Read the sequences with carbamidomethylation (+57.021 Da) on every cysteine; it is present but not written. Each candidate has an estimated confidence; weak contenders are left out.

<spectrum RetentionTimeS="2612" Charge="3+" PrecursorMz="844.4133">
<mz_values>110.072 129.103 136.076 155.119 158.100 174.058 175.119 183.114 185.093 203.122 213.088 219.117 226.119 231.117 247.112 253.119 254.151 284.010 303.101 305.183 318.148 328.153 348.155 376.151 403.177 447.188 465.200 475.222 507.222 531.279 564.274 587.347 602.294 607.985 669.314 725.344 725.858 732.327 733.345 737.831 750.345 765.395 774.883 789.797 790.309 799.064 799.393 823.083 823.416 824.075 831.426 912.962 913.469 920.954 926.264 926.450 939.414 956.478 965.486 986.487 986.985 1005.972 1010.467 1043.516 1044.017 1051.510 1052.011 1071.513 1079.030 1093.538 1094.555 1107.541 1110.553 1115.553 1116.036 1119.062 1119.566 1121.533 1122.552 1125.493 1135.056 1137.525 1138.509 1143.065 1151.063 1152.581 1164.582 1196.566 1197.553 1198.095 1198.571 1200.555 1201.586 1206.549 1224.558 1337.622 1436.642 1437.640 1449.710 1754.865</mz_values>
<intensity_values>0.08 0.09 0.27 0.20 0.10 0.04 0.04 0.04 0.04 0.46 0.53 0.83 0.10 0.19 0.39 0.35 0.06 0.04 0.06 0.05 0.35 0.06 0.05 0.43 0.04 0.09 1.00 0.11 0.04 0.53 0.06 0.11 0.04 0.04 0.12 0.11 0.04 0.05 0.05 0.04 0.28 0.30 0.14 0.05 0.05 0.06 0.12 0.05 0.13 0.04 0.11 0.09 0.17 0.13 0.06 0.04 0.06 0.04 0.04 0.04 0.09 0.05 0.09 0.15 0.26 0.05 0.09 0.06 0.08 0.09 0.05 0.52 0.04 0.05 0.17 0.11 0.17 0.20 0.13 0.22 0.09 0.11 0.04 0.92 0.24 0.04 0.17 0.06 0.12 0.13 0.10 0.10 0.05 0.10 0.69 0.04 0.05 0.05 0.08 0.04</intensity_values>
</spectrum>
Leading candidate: M(ox)VAGANFYIVGRDPAGMPHPETGK
Probability: 0.99
Modifications: oxidation on M1; Formula: C111H171N31O33S2; Monoisotopic mass: 2530.2097 Da; Intensity explained: 42%; Bonds covered: 13 of 23; Observed mass: 2530.218 Da; Order not shown by the fragments: M1-V2, G11-D13, P14-M17, P18-H19, P20-E21, T22-K24
Fragment ions: [(305.183, "y3"), (531.279, "y5"), (765.395, "y7"), (1121.533, "y11"), (1449.710, "y14"), (725.344, "y14^2+"), (774.883, "y15^2+"), (831.426, "y16^2+"), (912.962, "y17^2+"), (986.487, "y18^2+"), (1043.516, "y19^2+"), (1079.030, "y20^2+"), (1107.541, "y21^2+"), (1143.065, "y22^2+"), (247.112, "b2"), (318.148, "b3"), (129.103, "y1-18"), (183.114, "b2-64"), (254.151, "b3-64"), (219.117, "a2"), (823.083, "precursor-64^3+"), (226.119, "internal PAG"), (328.153, "internal PET"), (110.072, "imm H"), (136.076, "imm Y"), (823.416, "precursor-64^3+ iso1"), (913.469, "y17^2+ iso1"), (986.985, "y18^2+ iso1"), (1044.017, "y19^2+ iso1")]
Looks chimeric with: RMDYYDSEHHEDFEFISGTR, charge 3, m/z 845.36; its peaks: y1 175.119, b3 403.177, y9 1071.513, y10 1200.555, y11 1337.622

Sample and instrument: Material from Homo sapiens was analysed. Enzyme used for proteolysis: trypsin. The spectra were recorded with HCD fragmentation.